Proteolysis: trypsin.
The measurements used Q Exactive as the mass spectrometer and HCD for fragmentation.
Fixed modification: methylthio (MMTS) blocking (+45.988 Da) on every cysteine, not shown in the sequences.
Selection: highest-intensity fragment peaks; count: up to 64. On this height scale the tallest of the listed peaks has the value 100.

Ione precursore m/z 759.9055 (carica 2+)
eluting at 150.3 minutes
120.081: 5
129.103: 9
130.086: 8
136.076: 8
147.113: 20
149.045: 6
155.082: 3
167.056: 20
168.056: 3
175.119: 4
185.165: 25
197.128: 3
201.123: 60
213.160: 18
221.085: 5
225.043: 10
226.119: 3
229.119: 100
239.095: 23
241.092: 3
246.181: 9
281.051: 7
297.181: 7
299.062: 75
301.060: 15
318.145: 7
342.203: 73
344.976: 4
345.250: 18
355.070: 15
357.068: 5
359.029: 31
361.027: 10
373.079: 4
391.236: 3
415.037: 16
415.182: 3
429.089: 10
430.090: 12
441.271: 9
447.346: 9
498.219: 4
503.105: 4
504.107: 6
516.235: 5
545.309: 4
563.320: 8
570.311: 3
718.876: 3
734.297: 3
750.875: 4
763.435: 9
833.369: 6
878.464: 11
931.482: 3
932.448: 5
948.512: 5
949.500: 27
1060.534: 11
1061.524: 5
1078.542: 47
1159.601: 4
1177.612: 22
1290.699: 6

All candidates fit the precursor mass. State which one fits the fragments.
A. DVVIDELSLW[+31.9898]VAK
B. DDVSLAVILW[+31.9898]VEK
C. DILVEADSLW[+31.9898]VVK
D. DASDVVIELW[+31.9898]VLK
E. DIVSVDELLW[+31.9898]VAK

C
b and y ions with a match: 1 for A, 1 for B, 14 for C, 1 for D and 3 for E.

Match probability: 0.90
Fragment assignments:
y1-H2O+	129.103
y1-NH3+	130.086
y1+	147.113
internal LV-CO	185.165
a2+	201.123
internal LV	213.160
b2+	229.119
y2+	246.181
internal W[+31.9898]V	318.145
b3+	342.203
y3+	345.250
internal VEAD	415.182
b4+	441.271
y4-H2O+	545.309
y4+	563.320
b5+	570.311
y6+	763.435
y7+	878.464
y8-H2O+	931.482
y8+	949.500
y9-H2O+	1060.534
y9-NH3+	1061.524
y9+	1078.542
y10-H2O+	1159.601
y10+	1177.612
y11+	1290.699